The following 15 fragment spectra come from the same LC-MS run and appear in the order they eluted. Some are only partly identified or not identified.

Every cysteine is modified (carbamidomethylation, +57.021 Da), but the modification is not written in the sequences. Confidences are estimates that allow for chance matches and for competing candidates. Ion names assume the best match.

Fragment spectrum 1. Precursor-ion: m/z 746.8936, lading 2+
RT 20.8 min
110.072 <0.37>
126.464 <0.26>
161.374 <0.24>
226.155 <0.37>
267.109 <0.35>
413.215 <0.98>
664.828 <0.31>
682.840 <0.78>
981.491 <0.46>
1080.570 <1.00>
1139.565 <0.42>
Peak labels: 413.215 -> y3 +HEK; 1139.565 -> y10; 682.840 -> y12²⁺ +PQ; 226.155 -> b2 +KP; 981.491 -> b9; 1080.570 -> b10 +V; 664.828 -> b12-H2O²⁺; 267.109 -> int(HE); 110.072 -> imm. H
Match: KPQSSEQPVVHEK
ID confidence: 90%
Monoisotopic mass: 1491.7682 Da; Precursor mass error: +3.0 ppm; Share of listed intensity explained: 91%; Measured neutral mass: 1491.773 Da

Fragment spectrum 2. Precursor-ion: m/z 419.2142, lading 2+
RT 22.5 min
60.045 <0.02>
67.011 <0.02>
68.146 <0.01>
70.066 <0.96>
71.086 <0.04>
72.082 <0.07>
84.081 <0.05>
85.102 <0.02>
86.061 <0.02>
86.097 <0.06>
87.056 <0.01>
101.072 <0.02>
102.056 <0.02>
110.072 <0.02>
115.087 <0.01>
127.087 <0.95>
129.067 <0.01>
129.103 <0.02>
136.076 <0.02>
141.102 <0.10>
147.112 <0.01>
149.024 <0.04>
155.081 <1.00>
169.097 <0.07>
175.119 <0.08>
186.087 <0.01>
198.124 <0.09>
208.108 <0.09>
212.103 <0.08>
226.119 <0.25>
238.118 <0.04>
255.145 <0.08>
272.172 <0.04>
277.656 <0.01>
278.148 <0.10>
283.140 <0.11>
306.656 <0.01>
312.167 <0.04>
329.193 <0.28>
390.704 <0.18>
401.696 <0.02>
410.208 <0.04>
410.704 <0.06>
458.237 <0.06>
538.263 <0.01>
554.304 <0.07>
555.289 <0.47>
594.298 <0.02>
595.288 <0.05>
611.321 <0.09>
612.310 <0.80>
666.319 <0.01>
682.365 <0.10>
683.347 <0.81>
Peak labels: 175.119 -> y1 +R; 272.172 -> y2 +P; 329.193 -> y3 +G; 458.237 -> y4 +E; 555.289 -> y5 +P; 278.148 -> y5²⁺; 612.310 -> y6 +G; 306.656 -> y6²⁺; 390.704 -> y8²⁺ +AP; 129.067 -> b2 +GA; 226.119 -> b3 +P; 283.140 -> b4 +G; 255.145 -> y2-NH3; 312.167 -> y3-NH3; 538.263 -> y5-NH3; 594.298 -> y6-H2O; 595.288 -> y6-NH3; 208.108 -> b3-H2O; 101.072 -> a2; 198.124 -> a3; 410.208 -> p-H2O²⁺; 410.704 -> p-NH3²⁺; 127.087 -> int(PG-CO); 141.102 -> int(AP-CO); 155.081 -> int(PG); 169.097 -> int(AP); 70.066 -> imm. P; 102.056 -> imm. E
Match: GAPGPEGPR
ID confidence: 60%
Other possibilities: GAPGEPGPR, 10%
Measured neutral mass: 836.414 Da

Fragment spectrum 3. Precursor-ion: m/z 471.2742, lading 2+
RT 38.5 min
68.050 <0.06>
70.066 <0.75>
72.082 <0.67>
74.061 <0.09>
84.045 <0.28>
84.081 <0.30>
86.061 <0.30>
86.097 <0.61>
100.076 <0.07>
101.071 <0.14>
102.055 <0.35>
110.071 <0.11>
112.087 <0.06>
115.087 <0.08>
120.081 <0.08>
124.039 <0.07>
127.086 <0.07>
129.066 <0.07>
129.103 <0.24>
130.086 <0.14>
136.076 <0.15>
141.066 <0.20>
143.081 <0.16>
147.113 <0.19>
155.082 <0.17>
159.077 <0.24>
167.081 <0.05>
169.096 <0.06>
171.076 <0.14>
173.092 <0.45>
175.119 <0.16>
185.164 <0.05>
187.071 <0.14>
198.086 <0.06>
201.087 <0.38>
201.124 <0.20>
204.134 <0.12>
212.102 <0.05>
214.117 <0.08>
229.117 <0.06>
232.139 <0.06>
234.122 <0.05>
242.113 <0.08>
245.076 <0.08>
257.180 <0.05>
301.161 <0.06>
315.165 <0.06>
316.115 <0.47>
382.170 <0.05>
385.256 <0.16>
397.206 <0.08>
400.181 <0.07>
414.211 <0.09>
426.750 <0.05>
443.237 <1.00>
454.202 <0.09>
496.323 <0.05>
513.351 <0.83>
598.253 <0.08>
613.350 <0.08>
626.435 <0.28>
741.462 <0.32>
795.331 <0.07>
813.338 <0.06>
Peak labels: 147.113 -> y1 +K; 513.351 -> y4 +PLR; 257.180 -> y4²⁺; 626.435 -> y5 +L; 741.462 -> y6 +D; 201.087 -> b2 +AE; 316.115 -> b3 +D; 129.103 -> y1-H2O; 130.086 -> y1-NH3; 496.323 -> y4-NH3; 426.750 -> y7-H2O²⁺; 173.092 -> a2; 70.066 -> imm. P; 84.045 -> imm. E-H2O; 84.081 -> imm. K-NH3; 86.097 -> imm. L/I; 102.055 -> imm. E; 112.087 -> imm. R-NH3
Match: AEDLPLRK
ID confidence: 95%
Monoisotopic mass: 940.5342 Da; Precursor mass error: -0.4 ppm; Share of listed intensity explained: 49%; Measured neutral mass: 940.534 Da

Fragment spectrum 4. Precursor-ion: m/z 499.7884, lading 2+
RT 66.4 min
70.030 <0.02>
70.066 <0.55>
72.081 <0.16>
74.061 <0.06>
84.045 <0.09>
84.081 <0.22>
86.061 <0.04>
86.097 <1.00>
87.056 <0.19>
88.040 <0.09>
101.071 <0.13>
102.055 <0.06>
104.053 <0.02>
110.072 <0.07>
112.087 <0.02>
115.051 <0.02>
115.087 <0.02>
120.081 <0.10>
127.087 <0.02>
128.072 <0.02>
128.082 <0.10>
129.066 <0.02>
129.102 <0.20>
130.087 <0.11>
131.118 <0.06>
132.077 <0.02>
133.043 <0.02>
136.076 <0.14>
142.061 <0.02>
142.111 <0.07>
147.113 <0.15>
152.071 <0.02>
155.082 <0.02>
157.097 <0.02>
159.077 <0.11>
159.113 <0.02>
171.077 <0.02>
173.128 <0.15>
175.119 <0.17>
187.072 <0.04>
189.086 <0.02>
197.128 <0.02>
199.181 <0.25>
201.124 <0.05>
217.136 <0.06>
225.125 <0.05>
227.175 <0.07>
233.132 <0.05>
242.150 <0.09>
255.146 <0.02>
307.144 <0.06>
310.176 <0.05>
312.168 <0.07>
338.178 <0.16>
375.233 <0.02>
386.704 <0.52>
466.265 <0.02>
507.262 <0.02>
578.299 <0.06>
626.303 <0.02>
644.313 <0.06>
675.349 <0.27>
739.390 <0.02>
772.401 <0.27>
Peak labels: 147.113 -> y1 +K; 307.144 -> y2 +C; 507.262 -> y4 +SL; 578.299 -> y5 +A; 675.349 -> y6 +P; 338.178 -> y6²⁺; 772.401 -> y7 +P; 386.704 -> y7²⁺; 227.175 -> b2 +IL; 129.102 -> y1-H2O; 130.087 -> y1-NH3; 199.181 -> a2; 159.077 -> int(AS); 173.128 -> int(SL-CO); 201.124 -> int(SL); 466.265 -> int(PPASL); 70.066 -> imm. P; 84.081 -> imm. K-NH3; 86.097 -> imm. L/I; 133.043 -> imm. C(cam)
Match: ILPPASLCK
ID confidence: 99%
Monoisotopic mass: 997.5630 Da; Precursor mass error: -0.8 ppm; Share of listed intensity explained: 64%; Measured neutral mass: 997.562 Da

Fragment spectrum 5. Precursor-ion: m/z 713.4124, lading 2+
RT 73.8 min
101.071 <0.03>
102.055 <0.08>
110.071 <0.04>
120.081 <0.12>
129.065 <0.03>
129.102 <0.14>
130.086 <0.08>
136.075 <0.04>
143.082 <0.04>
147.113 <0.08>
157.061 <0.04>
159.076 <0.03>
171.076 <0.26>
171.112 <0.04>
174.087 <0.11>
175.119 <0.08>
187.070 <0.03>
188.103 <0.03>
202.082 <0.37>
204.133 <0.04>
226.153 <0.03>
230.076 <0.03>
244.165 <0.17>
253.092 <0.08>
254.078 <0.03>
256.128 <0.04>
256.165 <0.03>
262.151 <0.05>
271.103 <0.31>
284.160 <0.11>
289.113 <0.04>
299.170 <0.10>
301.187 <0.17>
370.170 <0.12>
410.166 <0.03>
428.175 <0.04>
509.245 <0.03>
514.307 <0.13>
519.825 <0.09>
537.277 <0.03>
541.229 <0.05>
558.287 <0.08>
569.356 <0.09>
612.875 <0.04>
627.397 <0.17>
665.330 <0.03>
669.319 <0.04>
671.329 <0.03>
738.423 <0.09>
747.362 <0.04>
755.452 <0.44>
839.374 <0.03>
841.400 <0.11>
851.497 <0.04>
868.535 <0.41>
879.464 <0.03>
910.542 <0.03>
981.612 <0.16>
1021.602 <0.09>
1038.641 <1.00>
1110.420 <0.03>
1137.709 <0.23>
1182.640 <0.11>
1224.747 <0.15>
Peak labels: 147.113 -> y1 +K; 244.165 -> y2 +P; 514.307 -> y4 +NR; 627.397 -> y5 +L; 755.452 -> y6 +Q; 868.535 -> y7 +I; 981.612 -> y8 +L; 1038.641 -> y9 +G; 519.825 -> y9²⁺; 1137.709 -> y10 +V; 569.356 -> y10²⁺; 1224.747 -> y11 +S; 612.875 -> y11²⁺; 202.082 -> b2 +NS; 289.113 -> b3 +S; 558.287 -> b6 +VGL; 129.102 -> y1-H2O; 130.086 -> y1-NH3; 226.153 -> y2-H2O; 738.423 -> y6-NH3; 271.103 -> b3-H2O; 370.170 -> b4-H2O; 428.175 -> b5-NH3; 174.087 -> a2; 171.112 -> int(GL); 101.071 -> imm. Q
Match: NSSVGLIQLNRPK
ID confidence: 99%
Monoisotopic mass: 1424.8100 Da; Precursor mass error: +0.2 ppm; Share of listed intensity explained: 67%; Measured neutral mass: 1424.810 Da

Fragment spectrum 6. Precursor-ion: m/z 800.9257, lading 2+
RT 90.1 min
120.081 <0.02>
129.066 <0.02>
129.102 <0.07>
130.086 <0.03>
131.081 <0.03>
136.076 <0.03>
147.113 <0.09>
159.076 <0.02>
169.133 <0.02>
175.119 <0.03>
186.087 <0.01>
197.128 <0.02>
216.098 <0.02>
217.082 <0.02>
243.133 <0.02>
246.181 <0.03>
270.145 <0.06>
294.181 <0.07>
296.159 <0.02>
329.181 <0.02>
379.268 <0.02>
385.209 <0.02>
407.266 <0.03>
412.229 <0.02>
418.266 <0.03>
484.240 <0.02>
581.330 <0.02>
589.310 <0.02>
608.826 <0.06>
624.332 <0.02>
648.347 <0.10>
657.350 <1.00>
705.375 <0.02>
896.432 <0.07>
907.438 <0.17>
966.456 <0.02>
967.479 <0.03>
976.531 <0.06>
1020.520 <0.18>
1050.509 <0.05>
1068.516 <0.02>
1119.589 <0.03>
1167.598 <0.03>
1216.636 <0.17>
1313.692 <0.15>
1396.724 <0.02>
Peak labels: 147.113 -> y1 +K; 246.181 -> y2 +V; 418.266 -> y4 +AT; 907.438 -> y9; 1020.520 -> y10 +L; 1119.589 -> y11 +V; 1216.636 -> y12 +P; 608.826 -> y12²⁺; 1313.692 -> y13 +P; 657.350 -> y13²⁺; 385.209 -> b4; 581.330 -> b6 +PV; 129.102 -> y1-H2O; 130.086 -> y1-NH3; 648.347 -> y13-H2O²⁺; 705.375 -> y14-NH3²⁺; 270.145 -> b3-H2O; 131.081 -> int(GT-CO); 159.076 -> int(GT); 169.133 -> int(PV-CO); 197.128 -> int(PV); 217.082 -> int(ES); 294.181 -> int(PPV); 407.266 -> int(LPPV)
Match: SSLPPVLGTESDATVK
ID confidence: 99%
Monoisotopic mass: 1599.8356 Da; Precursor mass error: +0.8 ppm; Share of listed intensity explained: 81%; Measured neutral mass: 1599.837 Da

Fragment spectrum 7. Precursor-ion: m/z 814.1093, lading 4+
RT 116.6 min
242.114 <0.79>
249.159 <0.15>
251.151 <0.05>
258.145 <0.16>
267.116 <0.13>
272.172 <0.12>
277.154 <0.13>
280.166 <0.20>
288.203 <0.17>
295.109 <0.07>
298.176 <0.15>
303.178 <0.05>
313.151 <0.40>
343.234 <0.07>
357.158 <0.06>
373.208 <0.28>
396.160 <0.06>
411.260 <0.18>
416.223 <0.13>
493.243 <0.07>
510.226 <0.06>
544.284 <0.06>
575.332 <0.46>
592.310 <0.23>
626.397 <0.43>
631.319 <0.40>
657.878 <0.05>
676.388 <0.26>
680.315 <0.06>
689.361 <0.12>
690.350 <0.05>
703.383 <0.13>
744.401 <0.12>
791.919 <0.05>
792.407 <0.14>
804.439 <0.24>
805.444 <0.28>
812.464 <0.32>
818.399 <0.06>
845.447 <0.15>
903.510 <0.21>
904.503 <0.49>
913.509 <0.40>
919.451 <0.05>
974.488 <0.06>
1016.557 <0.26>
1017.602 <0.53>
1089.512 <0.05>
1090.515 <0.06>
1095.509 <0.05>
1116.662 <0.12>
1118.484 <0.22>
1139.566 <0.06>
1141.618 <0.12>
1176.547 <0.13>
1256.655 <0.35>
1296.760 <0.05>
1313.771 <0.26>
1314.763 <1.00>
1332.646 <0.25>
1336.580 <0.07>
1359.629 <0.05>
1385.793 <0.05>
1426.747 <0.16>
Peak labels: 272.172 -> y2 +PR; 416.223 -> y4 +GS; 544.284 -> y5 +Q; 631.319 -> y6 +S; 744.401 -> y7 +L; 845.447 -> y8 +T; 974.488 -> y9 +E; 1089.512 -> y10 +D; 1176.547 -> y11 +S; 1336.580 -> y12 +C; 1118.484 -> b10; 1090.515 -> y10 isotope
Match: GVNSCQQCLAVSPVCAWCSDETLSQGSPR
ID confidence: 90%
Monoisotopic mass: 3252.4057 Da; Precursor mass error: +0.7 ppm; Share of listed intensity explained: 13%; Measured neutral mass: 3252.408 Da

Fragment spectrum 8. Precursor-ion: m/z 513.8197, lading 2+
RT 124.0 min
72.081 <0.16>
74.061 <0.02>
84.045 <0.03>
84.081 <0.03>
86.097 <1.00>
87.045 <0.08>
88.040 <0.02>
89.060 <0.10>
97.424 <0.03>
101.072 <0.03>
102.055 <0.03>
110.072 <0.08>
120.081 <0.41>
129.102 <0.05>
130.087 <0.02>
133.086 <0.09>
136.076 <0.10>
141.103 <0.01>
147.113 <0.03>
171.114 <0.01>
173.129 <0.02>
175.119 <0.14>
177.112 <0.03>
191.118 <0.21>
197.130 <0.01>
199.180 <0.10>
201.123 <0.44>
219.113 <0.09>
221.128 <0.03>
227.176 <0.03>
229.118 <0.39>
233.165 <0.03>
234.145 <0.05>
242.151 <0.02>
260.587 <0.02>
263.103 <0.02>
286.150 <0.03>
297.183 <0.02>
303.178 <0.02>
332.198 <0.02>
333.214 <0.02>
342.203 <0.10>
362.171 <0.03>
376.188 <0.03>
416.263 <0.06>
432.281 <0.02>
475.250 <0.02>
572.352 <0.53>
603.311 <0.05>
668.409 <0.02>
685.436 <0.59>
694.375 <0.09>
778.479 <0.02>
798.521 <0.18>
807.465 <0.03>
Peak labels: 175.119 -> y1 +R; 303.178 -> y2 +Q; 416.263 -> y3 +L; 572.352 -> y5 +GV; 685.436 -> y6 +L; 798.521 -> y7 +I; 229.118 -> b2 +DL; 342.203 -> b3 +I; 286.150 -> y2-NH3; 668.409 -> y6-NH3; 88.040 -> a1; 201.123 -> a2; 171.114 -> int(LG); 199.180 -> int(LI-CO); 227.176 -> int(LI); 242.151 -> int(LQ); 72.081 -> imm. V; 84.045 -> imm. Q-NH3; 86.097 -> imm. L/I; 101.072 -> imm. Q
Match: DLILGVLQR
ID confidence: 99%
Monoisotopic mass: 1025.6233 Da; Precursor mass error: +1.5 ppm; Share of listed intensity explained: 67%; Measured neutral mass: 1025.625 Da
Probable second peptide in the scan: AFLFDVVSK (2+), giving 147.113 -> y1; 219.113 -> b2; 234.145 -> y2; 332.198 -> b3; 333.214 -> y3; 432.281 -> y4; 694.375 -> y6; 807.465 -> y7

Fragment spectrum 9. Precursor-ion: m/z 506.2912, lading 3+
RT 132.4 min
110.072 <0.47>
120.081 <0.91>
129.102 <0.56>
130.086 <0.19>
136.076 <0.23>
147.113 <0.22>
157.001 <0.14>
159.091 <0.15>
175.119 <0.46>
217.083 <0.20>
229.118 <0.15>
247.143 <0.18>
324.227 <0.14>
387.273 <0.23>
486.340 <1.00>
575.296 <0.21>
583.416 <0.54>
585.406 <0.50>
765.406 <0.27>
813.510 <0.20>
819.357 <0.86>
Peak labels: 175.119 -> y1 +R; 387.273 -> y3 +LV; 486.340 -> y4 +V; 585.406 -> y5 +V; 813.510 -> y7 +DL; 575.296 -> b5; 819.357 -> b7 +ED; 229.118 -> int(VE)
Match: RSTMVEDLVVLVR
ID confidence: 99%
Monoisotopic mass: 1515.8443 Da; Precursor mass error: +4.9 ppm; Share of listed intensity explained: 46%; Measured neutral mass: 1515.852 Da

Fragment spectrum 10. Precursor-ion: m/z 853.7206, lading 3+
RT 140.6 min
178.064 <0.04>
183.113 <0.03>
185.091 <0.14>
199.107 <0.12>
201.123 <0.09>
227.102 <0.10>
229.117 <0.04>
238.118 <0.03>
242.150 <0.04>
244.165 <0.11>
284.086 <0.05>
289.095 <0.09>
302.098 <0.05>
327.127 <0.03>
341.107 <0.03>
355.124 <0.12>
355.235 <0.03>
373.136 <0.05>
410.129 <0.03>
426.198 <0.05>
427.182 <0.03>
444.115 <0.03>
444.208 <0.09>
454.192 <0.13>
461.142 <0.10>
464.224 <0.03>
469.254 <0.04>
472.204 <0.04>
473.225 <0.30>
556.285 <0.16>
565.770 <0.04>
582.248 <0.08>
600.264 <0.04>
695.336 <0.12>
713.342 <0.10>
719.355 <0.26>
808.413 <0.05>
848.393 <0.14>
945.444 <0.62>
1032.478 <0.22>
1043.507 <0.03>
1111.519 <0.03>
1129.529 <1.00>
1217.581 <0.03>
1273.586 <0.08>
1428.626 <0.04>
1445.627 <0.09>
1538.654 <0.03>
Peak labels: 469.254 -> y3 +FFR; 556.285 -> y4 +S; 719.355 -> y5 +Y; 848.393 -> y6 +E; 945.444 -> y7 +P; 473.225 -> y7²⁺; 1032.478 -> y8 +S; 1129.529 -> y9 +P; 1273.586 -> y11 +GS; 1445.627 -> y13 +GD; 302.098 -> b3 +EGD; 373.136 -> b4 +A; 472.204 -> b5 +V; 600.264 -> b6 +Q; 713.342 -> b7 +L; 464.224 -> y7-H2O²⁺; 1111.519 -> y9-H2O; 1428.626 -> y13-NH3; 284.086 -> b3-H2O; 355.124 -> b4-H2O; 454.192 -> b5-H2O; 582.248 -> b6-H2O; 695.336 -> b7-H2O; 808.413 -> b8-H2O; 444.208 -> a5; 185.091 -> int(SP); 199.107 -> int(PE-CO); 227.102 -> int(PE); 242.150 -> int(QL); 289.095 -> int(CQ); 355.235 -> int(QLL); 461.142 -> int(CQGD)
Match: EGDAVQLLCQGDGSPSPEYSFFR
ID confidence: 99%
Monoisotopic mass: 2558.1384 Da; Precursor mass error: +0.6 ppm; Share of listed intensity explained: 87%; Measured neutral mass: 2558.140 Da

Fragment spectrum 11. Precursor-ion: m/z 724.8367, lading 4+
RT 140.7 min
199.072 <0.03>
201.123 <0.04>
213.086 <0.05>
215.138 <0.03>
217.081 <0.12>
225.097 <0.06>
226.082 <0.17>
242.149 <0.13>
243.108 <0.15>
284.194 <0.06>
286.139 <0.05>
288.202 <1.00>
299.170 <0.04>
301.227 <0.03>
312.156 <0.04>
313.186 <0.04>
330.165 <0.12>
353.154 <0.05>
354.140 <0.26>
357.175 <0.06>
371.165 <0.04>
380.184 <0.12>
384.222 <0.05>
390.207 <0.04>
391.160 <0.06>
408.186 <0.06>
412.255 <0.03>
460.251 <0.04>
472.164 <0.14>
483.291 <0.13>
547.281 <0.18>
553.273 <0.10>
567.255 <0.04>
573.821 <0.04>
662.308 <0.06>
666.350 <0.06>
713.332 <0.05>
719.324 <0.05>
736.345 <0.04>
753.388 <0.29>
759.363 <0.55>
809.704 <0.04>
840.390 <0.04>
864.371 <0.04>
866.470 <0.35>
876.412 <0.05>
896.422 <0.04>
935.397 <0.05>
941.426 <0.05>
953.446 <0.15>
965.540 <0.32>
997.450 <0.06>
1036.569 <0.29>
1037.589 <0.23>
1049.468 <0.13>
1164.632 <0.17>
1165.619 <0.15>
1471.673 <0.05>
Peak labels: 288.202 -> y2 +IR; 460.251 -> y4 +GD; 547.281 -> y5 +S; 662.308 -> y6 +D; 759.363 -> y7 +P; 380.184 -> y7²⁺; 896.422 -> y8 +H; 953.446 -> y9 +G; 1471.673 -> y13; 736.345 -> y13²⁺; 840.390 -> y15²⁺ +AH; 941.426 -> y17²⁺ +MA; 1049.468 -> y19²⁺ +TD; 809.704 -> y22³⁺ +DTL; 243.108 -> b2 +QN; 371.165 -> b3 +Q; 713.332 -> b13²⁺; 225.097 -> b2-H2O; 226.082 -> b2-NH3; 353.154 -> b3-H2O; 354.140 -> b3-NH3; 567.255 -> b5-H2O; 997.450 -> b9-H2O; 199.072 -> int(DT-H2O); 213.086 -> int(PD); 215.138 -> int(TL); 217.081 -> int(DT); 286.139 -> int(GDI); 312.156 -> int(DTL-H2O); 330.165 -> int(DTL); 472.164 -> int(PDSGD)
Match: QNQVDTLTDMAAHFEEIGHPDSGDIR
ID confidence: 99%
Monoisotopic mass: 2895.3093 Da; Precursor mass error: +2.9 ppm; Share of listed intensity explained: 57%; Measured neutral mass: 2895.318 Da

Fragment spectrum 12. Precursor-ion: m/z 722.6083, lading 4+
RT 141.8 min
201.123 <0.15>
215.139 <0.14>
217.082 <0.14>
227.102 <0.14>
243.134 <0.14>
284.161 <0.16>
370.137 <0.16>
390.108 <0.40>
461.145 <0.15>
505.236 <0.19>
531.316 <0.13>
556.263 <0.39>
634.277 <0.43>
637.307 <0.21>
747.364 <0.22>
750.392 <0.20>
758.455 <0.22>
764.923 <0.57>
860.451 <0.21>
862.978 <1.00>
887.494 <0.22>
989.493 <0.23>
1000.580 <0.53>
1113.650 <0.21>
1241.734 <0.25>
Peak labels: 531.316 -> y5; 758.455 -> y7 +AR; 887.494 -> y8 +E; 1000.580 -> y9 +L; 1113.650 -> y10 +I; 1241.734 -> y11 +Q; 764.923 -> y14²⁺ +SEA; 862.978 -> y16²⁺ +PV; 390.108 -> b3 +DNC; 461.145 -> b4 +A; 201.123 -> int(SI); 215.139 -> int(IE-CO); 217.082 -> int(ES); 227.102 -> int(PE); 243.134 -> int(IE); 284.161 -> int(PVS); 556.263 -> int(PESIE)
Match: DNCAPESIEFPVSEAQILEARPLSSK
ID confidence: 90%
Monoisotopic mass: 2886.4069 Da; Precursor mass error: -1.0 ppm; Share of listed intensity explained: 73%; Measured neutral mass: 2886.404 Da

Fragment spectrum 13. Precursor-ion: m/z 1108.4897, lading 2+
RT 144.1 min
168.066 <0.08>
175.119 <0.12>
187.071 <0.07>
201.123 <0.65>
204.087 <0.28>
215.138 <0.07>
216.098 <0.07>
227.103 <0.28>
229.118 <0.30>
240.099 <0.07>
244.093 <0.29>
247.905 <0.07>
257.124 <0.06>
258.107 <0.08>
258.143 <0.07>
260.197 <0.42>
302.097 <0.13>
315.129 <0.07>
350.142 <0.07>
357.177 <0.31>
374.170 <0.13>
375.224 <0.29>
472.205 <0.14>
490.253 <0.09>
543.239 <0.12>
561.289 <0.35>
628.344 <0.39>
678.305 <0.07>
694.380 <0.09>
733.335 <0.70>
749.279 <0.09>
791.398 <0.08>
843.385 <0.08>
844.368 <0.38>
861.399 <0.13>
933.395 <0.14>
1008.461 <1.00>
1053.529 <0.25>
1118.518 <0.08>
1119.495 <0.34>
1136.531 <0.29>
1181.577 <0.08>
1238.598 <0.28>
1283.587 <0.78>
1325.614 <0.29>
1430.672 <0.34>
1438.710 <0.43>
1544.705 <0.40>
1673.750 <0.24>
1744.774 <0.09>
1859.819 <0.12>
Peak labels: 260.197 -> y2 +LK; 375.224 -> y3 +D; 490.253 -> y4 +D; 561.289 -> y5 +A; 733.335 -> y7 +GD; 861.399 -> y8 +Q; 1008.461 -> y9 +F; 1136.531 -> y10 +Q; 1283.587 -> y11 +F; 1430.672 -> y12 +F; 1544.705 -> y13 +N; 1673.750 -> y14 +E; 1744.774 -> y15 +A; 1859.819 -> y16 +D; 229.118 -> b2 +DL; 357.177 -> b3 +Q; 472.205 -> b4 +D; 543.239 -> b5 +A; 933.395 -> b8 +ENF; 843.385 -> y8-H2O; 844.368 -> y8-NH3; 1118.518 -> y10-H2O; 1119.495 -> y10-NH3; 201.123 -> a2; 187.071 -> int(DA); 216.098 -> int(QD-CO); 244.093 -> int(QD); 302.097 -> int(DAD); 315.129 -> int(QDA)
Match: DLQDAENFFQFQGDADDLK
ID confidence: 99%
Monoisotopic mass: 2214.9706 Da; Precursor mass error: -2.6 ppm; Share of listed intensity explained: 71%; Measured neutral mass: 2214.965 Da

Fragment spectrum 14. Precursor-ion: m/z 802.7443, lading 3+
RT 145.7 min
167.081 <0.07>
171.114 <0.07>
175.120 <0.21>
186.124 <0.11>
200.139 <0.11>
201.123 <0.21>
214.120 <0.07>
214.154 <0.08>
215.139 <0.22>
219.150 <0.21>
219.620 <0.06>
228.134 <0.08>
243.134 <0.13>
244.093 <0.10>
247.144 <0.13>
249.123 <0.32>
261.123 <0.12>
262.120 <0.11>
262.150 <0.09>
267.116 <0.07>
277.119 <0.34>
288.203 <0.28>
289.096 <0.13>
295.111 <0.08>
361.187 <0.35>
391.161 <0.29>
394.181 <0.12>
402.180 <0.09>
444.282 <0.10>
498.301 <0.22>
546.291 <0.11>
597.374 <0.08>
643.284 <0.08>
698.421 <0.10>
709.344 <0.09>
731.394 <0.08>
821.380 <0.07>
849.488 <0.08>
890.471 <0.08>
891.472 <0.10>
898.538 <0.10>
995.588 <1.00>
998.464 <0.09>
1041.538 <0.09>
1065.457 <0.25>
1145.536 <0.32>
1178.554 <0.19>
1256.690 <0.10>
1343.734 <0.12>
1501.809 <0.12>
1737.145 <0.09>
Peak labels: 597.374 -> y5; 698.421 -> y6 +T; 898.538 -> y8 +SL; 995.588 -> y9 +P; 498.301 -> y9²⁺; 1256.690 -> y11 +NF; 1343.734 -> y12 +S; 1501.809 -> y14 +SA; 277.119 -> b2 +FE; 391.161 -> b3 +N; 249.123 -> a2; 402.180 -> int(LCQ)
Match: FENLCQISASNFPSLTHLSIK
ID confidence: 90%
Monoisotopic mass: 2405.2049 Da; Precursor mass error: +2.5 ppm; Share of listed intensity explained: 37%; Measured neutral mass: 2405.211 Da

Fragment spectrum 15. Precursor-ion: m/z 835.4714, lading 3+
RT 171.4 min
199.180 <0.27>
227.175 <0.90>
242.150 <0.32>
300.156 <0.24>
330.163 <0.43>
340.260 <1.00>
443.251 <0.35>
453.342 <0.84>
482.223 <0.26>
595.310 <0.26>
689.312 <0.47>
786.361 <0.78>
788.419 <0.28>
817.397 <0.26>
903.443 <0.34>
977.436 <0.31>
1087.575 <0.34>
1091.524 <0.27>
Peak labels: 788.419 -> y7; 903.443 -> y8 +D; 1087.575 -> y10 +AL; 227.175 -> b2 +LL; 340.260 -> b3 +L; 453.342 -> b4 +L; 199.180 -> a2; 242.150 -> int(IQ); 300.156 -> int(ALD); 482.223 -> int(PTDPA); 595.310 -> int(PTDPAI)
Match: LLLLIPTDPAIQEALDQLDSLGR
ID confidence: 90%
Monoisotopic mass: 2503.3898 Da; Precursor mass error: +1.0 ppm; Share of listed intensity explained: 64%; Measured neutral mass: 2503.392 Da

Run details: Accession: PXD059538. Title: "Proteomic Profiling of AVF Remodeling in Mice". The origin of the sample is Mus musculus. Saline-perfused IVC tissue flash-frozen, lysed in RIPA buffer, homogenized on ice, enzymatically digested; LC-MS/MS on Q Exactive HF. Sample conditions: material: inferior vena cava tissue; time: postoperative day 7. Digestion of the proteins employed trypsin. Data acquired on Q Exactive HF.